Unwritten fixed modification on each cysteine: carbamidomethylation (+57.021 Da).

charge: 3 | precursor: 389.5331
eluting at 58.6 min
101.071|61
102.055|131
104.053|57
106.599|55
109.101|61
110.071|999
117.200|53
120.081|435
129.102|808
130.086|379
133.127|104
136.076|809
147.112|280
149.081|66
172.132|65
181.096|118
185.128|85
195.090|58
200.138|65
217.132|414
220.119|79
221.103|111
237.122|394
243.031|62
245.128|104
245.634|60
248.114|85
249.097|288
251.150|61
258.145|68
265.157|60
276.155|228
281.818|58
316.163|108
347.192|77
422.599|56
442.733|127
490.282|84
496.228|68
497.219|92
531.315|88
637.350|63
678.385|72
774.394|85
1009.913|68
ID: TYQHFTLEK
Confidence: 99%
Modifications: none
Molecular formula: C54H79N13O16
Theoretical neutral mass: 1165.5768 Da
Protein match: Alpha-1,3-mannosyl-glycoprotein 4-beta-N-acetylglucosaminyltransferase B (MGAT4B, Q9UQ53)
Organism: Homo sapiens
Precursor neutral mass: 1165.577 Da
Labelled peaks: immonium Q 101.071, immonium E 102.055, immonium H 110.071, immonium F 120.081, y_1-H2O+ 129.102, y_1-NH3+ 130.086, immonium Y 136.076, y_1+ 147.112, a_2+ 237.122, y_2-H2O+ 258.145, y_2+ 276.155, y_7-H2O++ 442.733, y_4+ 490.282, y_5+ 637.350

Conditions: The sample was obtained from Homo sapiens. Sample conditions: material: cultured cells; method: SILAC triplex (light, medium, heavy), Q Exactive HCD DDA; mixed cell types: embryonic stem cells, embryonic stem cell-derived MSC, bone marrow-derived MSC; extract: nuclear protein fraction; fraction: 7. Proteins were digested with trypsin. The data were collected using HCD fragmentation.